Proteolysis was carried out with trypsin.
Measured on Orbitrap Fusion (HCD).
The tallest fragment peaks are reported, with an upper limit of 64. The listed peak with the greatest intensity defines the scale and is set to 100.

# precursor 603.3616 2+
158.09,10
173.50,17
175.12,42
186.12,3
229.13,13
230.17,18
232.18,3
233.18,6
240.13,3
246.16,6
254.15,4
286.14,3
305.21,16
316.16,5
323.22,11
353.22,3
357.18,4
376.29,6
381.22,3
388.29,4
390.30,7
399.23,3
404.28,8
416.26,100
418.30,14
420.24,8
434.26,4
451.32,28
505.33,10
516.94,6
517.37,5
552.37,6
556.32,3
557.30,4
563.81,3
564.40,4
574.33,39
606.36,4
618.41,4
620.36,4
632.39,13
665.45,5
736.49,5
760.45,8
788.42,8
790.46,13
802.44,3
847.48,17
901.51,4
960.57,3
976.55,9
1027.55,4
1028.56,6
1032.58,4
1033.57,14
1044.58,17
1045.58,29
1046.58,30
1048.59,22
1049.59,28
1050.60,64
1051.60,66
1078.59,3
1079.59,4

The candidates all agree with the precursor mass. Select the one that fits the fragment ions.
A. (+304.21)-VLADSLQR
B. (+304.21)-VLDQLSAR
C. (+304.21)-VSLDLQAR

(+304.21)-VLDQLSAR, labeled B. The b and y ion matches total 6 for A, 9 for B and 5 for C.

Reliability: 0.98
Matched peaks: y1-NH3+ (158.09), y1+ (175.12), y2-NH3+ (229.13), y2+ (246.16), tag ion (305.21), y3-NH3+ (316.16), int LDQ (357.18), a1+ (376.29), b1+ (404.28), b2+ (517.37), y5-H2O+ (556.32), y5-NH3+ (557.30), y5+ (574.33), b3+ (632.39), b4+ (760.45), y7+ (802.44), b6+ (960.57)